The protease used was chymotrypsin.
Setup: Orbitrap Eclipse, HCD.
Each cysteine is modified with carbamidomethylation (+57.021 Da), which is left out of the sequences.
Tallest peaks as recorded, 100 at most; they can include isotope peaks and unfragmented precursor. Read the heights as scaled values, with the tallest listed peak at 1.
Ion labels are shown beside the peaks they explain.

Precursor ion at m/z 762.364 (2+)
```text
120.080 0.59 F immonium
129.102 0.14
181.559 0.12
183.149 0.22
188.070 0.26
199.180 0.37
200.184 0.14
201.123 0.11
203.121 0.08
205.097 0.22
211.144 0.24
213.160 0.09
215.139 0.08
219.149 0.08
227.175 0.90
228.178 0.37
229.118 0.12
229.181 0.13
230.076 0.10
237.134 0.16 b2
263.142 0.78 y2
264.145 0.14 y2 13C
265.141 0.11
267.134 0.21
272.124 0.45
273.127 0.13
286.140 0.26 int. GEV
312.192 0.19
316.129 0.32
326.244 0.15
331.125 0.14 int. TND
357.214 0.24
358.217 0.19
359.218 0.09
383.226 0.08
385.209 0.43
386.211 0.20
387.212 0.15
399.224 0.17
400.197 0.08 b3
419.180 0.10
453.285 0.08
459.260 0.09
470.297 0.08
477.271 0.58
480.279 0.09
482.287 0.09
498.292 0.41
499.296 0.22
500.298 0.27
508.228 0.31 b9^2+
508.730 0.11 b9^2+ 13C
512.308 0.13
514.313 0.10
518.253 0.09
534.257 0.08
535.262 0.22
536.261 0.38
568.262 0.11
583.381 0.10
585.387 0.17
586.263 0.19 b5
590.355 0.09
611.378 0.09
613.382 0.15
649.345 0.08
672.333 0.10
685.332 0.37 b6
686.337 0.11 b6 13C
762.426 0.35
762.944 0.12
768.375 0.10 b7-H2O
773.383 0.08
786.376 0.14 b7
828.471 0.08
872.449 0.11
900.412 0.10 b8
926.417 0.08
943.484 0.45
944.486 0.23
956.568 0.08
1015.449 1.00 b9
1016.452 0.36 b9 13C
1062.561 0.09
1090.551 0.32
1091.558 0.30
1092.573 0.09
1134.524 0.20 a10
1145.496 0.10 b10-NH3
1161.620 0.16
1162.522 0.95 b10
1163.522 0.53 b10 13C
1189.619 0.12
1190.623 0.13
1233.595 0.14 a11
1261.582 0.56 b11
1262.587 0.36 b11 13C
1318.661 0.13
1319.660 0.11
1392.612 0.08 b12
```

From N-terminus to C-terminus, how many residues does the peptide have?
13 residues long.

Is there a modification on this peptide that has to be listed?
None.

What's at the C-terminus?
Residue: leucine or isoleucine (L/I).

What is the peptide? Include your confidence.
VHYGEVTNDFVML (0.99)

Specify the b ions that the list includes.
b2, b3, b5, b6, b7, b8, b9, b10, b11 and b12.

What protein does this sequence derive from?
Large ribosomal subunit protein uL3 (RPL3, P39023), residues 321 to 333.

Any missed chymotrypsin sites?
2 left uncut: after Y3 and F10.

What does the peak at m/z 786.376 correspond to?
The peak at m/z 786.376 is b7: the first 7 residues (VHYGEVT), charge 1+.